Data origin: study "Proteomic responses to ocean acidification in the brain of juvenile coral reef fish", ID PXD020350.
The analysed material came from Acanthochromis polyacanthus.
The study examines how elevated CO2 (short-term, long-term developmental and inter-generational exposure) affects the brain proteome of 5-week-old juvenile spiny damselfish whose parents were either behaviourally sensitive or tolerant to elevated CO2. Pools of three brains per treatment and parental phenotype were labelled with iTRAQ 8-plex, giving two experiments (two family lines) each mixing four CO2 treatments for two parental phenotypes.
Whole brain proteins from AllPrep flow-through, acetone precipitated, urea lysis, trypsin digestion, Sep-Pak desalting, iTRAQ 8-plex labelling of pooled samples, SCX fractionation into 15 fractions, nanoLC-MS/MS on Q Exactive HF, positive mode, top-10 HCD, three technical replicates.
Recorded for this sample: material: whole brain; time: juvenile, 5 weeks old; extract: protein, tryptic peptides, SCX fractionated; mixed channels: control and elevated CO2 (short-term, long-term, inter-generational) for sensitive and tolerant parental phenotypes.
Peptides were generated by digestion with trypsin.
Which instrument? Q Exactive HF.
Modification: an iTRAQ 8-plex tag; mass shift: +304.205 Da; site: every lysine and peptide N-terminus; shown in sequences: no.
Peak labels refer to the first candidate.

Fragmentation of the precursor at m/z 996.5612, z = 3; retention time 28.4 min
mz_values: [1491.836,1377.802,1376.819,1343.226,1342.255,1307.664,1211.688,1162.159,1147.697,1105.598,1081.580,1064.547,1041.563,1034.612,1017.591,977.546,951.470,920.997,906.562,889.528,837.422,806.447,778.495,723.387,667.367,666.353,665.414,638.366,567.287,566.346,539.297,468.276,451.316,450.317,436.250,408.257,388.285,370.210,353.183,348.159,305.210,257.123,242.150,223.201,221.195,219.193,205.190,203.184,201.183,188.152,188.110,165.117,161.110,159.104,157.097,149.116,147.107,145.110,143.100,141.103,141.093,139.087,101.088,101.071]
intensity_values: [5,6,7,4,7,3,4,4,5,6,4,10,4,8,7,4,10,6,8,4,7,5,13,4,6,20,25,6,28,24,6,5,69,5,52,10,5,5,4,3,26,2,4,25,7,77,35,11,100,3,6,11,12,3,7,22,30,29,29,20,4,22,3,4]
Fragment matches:
451.316	y1+ +K
566.346	y2+ +D
665.414	y3+ +V
778.495	y4+ +I
906.562	y5+ +Q
1034.612	y6+ +Q
1147.697	y7+ +L
1376.819	y9+ +TQ
1491.836	y10+ +D
436.250	b1+ +M
567.287	b2+ +M
666.353	b3+ +V
723.387	b4+ +G
837.422	b5+ +N
951.470	b6+ +N
1064.547	b7+ +L
806.447	b9++ +KD
920.997	b11++ +TQ
977.546	b12++ +L
1041.563	b13++ +Q
1105.598	b14++ +Q
1162.159	b15++ +I
1211.688	b16++ +V
889.528	y5-NH3+
1017.591	y6-NH3+
408.257	a1+
539.297	a2+
638.366	a3+
370.210	int. QLQ
101.071	immonium Q
305.210	tag ion
Likeliest peptide: MMVGNNLKDTQLQQIVDK
Confidence: 0.99
Theoretical neutral mass: 2986.6712 Da; Precursor mass error: -3.1 ppm; Bond coverage: 16 of 17; Protein's organism: Acanthochromis polyacanthus